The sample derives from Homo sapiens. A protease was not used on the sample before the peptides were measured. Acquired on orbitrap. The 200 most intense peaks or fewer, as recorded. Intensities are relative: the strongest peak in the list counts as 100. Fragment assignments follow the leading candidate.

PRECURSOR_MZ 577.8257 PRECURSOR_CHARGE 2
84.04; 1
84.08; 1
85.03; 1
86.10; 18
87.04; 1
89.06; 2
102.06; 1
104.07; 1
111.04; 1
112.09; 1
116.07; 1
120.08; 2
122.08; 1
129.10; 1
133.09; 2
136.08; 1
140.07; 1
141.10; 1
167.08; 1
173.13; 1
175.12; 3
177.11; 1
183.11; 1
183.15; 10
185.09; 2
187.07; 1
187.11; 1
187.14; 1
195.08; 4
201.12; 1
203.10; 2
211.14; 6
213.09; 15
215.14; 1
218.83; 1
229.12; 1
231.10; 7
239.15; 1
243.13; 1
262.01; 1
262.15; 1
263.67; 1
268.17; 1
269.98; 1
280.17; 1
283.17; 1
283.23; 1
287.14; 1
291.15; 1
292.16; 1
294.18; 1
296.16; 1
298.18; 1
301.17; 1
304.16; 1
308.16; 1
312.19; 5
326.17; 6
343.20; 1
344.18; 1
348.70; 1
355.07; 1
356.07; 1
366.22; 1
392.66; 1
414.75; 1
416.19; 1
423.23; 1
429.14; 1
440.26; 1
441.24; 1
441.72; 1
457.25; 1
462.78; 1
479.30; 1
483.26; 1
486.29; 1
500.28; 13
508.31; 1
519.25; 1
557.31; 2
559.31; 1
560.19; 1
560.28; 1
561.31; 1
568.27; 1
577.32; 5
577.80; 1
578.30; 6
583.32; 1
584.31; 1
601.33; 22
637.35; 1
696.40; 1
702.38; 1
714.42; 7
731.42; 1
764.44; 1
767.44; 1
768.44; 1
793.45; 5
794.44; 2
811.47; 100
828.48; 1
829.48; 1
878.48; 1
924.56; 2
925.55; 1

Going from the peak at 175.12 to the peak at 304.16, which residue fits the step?
The distance between the peaks is 129.04, which fits the residue mass of glutamate (E), 129.04.

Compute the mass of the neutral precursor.
Applying (m/z − 1.00728) × 2 yields 1153.637 Da.

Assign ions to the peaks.
y1 +R at 175.12, y2 +E at 304.16, y4 +PV at 500.28, y5 +T at 601.33, y5^2+ at 301.17, y6 +I at 714.42, y7 +P at 811.47, y8 +I at 924.56, y8^2+ at 462.78, b2 +ET at 231.10, b3 +I at 344.18, b4 +P at 441.24, y2-NH3 at 287.14, y4-NH3 at 483.26, y5-H2O at 583.32, y5-NH3 at 584.31, y6-H2O at 696.40, y6-H2O^2+ at 348.70, y7-H2O at 793.45, y7-NH3 at 794.44, b2-H2O at 213.09, b3-H2O at 326.17, b4-H2O at 423.23, a1 at 102.06, a2 at 203.10, internal IP-CO at 183.15, internal TI-CO at 187.14, internal VE-CO at 201.12, internal IP at 211.14, internal TI at 215.14, internal VE at 229.12, internal TPV-H2O at 280.17, internal TIP-H2O at 294.18, internal TPV at 298.18, internal TIP at 312.19, internal PITPV at 508.31, imm E-H2O at 84.04, imm L/I at 86.10, imm R-NH3 at 112.09

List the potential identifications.
ETIPITPVER (0.99)

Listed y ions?
y1, y2, y4, y5, y6, y7 and y8.